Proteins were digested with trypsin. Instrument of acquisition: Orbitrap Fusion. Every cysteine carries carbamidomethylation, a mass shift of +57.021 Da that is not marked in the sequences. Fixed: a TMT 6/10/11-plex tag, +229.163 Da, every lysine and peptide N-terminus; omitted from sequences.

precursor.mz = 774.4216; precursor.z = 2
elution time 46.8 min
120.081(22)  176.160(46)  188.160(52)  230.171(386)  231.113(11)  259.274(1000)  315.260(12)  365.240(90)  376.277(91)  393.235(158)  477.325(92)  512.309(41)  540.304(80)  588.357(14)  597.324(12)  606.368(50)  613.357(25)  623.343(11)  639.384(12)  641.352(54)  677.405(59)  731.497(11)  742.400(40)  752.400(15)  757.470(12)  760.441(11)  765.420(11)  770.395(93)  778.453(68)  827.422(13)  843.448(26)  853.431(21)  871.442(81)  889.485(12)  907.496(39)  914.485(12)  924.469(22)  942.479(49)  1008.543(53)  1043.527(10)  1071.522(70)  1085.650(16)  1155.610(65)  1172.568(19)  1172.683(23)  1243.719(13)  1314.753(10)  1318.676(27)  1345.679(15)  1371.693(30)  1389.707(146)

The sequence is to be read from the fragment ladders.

The 2+ precursor at m/z 774.4216 corresponds to a neutral mass of 1546.829 Da.

Here is the y series, read from the C-terminus and starting from water plus a proton (19.018):
y1 376.277: +357.259 = K(+229.16)
y2 477.325: +101.048 = T
y3 606.368: +129.043 = E
y4 677.405: +71.037 = A
y5 778.453: +101.048 = T
y6 907.496: +129.043 = E
y7 1008.543: +101.047 = T
y8 1155.610: +147.067 = F
Last y ion to whole peptide (MH+): 392.23 = Y with the terminal +229.16

b ions in order from the N-terminus, measured from a proton (1.007):
b1 393.235: +392.228 = Y with the terminal +229.16
b2 540.304: +147.069 = F
b3 641.352: +101.048 = T
b4 770.395: +129.043 = E
b5 871.442: +101.047 = T
b6 942.479: +71.037 = A
b7 1071.522: +129.043 = E
b8 1172.568: +101.046 = T
From the last b ion to the whole peptide (MH+, less water): 357.26 = K(+229.16)

Match: YFTETAETK, calculated mass 1546.828 Da.

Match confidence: 99%
Assignments: 376.28 -> y1; 477.33 -> y2; 606.37 -> y3; 677.41 -> y4; 778.45 -> y5; 907.50 -> y6; 1008.54 -> y7; 1155.61 -> y8; 393.24 -> b1; 540.30 -> b2; 641.35 -> b3; 770.40 -> b4; 871.44 -> b5; 942.48 -> b6; 1071.52 -> b7; 1172.57 -> b8; 588.36 -> y3-H2O; 760.44 -> y5-H2O; 889.49 -> y6-H2O; 623.34 -> b3-H2O; 853.43 -> b5-H2O; 924.47 -> b6-H2O; 365.24 -> a1; 512.31 -> a2; 613.36 -> a3; 742.40 -> a4; 843.45 -> a5; 914.49 -> a6; 1043.53 -> a7; 765.42 -> precursor-H2O^2; 120.08 -> imm. F; 230.17 -> tag ion